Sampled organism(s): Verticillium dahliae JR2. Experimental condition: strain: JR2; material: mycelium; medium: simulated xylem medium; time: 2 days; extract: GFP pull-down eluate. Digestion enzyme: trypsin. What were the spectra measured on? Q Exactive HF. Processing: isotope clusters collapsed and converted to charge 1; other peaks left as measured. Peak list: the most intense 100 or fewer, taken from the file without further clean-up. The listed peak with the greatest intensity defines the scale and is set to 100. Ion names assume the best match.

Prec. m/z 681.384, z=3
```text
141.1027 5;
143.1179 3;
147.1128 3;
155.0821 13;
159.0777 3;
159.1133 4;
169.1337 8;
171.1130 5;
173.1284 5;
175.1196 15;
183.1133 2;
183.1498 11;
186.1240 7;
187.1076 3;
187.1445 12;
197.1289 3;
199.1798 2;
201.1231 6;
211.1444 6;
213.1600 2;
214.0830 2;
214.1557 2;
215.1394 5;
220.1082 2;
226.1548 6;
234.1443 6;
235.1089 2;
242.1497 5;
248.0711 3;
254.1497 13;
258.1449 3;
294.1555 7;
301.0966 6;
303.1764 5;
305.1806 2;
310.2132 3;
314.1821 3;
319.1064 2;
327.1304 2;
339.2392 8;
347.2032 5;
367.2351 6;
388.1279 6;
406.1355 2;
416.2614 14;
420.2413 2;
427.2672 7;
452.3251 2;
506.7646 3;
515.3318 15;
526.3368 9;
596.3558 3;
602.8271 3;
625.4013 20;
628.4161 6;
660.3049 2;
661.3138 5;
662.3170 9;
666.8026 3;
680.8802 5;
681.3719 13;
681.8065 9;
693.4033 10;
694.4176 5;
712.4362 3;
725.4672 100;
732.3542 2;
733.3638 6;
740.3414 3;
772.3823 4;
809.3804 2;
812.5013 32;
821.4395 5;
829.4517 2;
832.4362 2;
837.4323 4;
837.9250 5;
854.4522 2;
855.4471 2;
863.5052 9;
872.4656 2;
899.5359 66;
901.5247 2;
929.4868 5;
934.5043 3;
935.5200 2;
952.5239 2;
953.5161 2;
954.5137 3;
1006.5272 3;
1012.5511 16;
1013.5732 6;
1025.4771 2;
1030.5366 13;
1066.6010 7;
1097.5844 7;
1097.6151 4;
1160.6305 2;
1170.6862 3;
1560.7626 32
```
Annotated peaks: 175.1196 [y1] | 303.1764 [y2] | 416.2614 [y3] | 515.3318 [y4] | 628.4161 [y5] | 725.4672 [y6] | 812.5013 [y7] | 899.5359 [y8] | 1170.6862 [y11] | 186.1240 [b1] | 314.1821 [b2] | 427.2672 [b3] | 526.3368 [b4] | 625.4013 [b5] | 712.4362 [b6] | 872.4656 [b7] | 929.4868 [b8] | 1030.5366 [b9] | 694.4176 [b6-H2O] | 854.4522 [b7-H2O] | 855.4471 [b7-NH3] | 506.7646 [b9-H2O++] | 159.0777 [internal GT] | 159.1133 [internal VS-CO] | 173.1284 [internal LS-CO] | 183.1133 [internal LS-H2O] | 183.1498 [internal PL-CO] | 187.1076 [internal VS] | 187.1445 [internal TL-CO] | 197.1289 [internal TL-H2O] | 201.1231 [internal LS] | 211.1444 [internal PL] | 213.1600 [internal IV] | 214.1557 [internal QI-CO] | 215.1394 [internal TL] | 242.1497 [internal QI] | 248.0711 [internal SC[+57.0215]] | 301.0966 [internal C[+57.0215]GT-H2O] | 310.2132 [internal PLV] | 319.1064 [internal C[+57.0215]GT]
Proposed peptides:
- [+57.0215]-KQIVVSC[+57.0215]GTLSSPLVLQR (confidence 0.65)
- K[+57.0215]QIVVSC[+57.0215]GTLSSPLVLQR (confidence 0.25)
The peaks do not settle the modification site.